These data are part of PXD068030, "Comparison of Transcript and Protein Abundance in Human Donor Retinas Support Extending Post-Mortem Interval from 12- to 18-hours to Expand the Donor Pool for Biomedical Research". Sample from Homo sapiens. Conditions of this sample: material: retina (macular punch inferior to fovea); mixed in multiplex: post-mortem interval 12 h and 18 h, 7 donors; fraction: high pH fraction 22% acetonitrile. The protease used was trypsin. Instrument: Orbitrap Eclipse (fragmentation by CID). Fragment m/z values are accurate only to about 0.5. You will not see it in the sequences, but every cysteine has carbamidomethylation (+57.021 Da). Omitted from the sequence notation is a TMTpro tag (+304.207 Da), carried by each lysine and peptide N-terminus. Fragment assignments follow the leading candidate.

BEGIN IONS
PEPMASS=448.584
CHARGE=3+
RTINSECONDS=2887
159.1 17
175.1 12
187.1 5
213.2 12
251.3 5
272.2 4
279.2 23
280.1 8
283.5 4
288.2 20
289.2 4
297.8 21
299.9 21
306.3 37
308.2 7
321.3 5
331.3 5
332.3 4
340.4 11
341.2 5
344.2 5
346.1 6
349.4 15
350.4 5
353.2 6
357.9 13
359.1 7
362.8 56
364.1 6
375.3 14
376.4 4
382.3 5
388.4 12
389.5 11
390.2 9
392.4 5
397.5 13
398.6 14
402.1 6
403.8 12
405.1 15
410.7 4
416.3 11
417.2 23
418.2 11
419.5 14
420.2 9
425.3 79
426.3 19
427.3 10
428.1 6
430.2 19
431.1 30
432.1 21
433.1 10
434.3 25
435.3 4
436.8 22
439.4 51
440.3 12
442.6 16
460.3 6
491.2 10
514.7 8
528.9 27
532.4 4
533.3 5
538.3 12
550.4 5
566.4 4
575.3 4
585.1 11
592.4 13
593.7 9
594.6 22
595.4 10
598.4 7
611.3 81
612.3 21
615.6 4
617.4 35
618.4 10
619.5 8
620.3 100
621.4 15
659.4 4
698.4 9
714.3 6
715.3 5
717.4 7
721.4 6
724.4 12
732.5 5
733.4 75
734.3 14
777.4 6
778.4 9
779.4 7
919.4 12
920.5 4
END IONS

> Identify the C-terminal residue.
Arginine [R].

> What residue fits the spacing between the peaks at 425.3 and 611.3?
The two peaks differ by 186.0; this matches tryptophan (W), residue mass 186.1.

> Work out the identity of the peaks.
- y1 +R, 175.1
- y2 +I, 288.2
- y3 +H, 425.3
- y3^2+, 213.2
- y4 +W, 611.3
- y4^2+, 306.3
- y5 +L, 724.4
- y5^2+, 362.8
- b1 +E, 434.3
- b2 +G, 491.2
- b3 +E, 620.3
- b4 +L, 733.4
- b5 +W, 919.4
- b5^2+, 460.3
- b6^2+ +H, 528.9
- a3, 592.4
- Imm-W, 159.1
- y3 13C, 426.3
- b1 13C, 435.3
- y4 13C, 612.3
- b3 13C, 621.4
- b4 13C, 734.3
- b5 13C, 920.5

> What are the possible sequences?
EGELWHIR
Match confidence: secure

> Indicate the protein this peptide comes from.
Protein-cysteine N-palmitoyltransferase HHAT-like protein (HHATL, Q9HCP6), residues 241 to 248.

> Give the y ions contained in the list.
y1, y2, y3, y4 and y5.

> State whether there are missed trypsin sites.
No, none.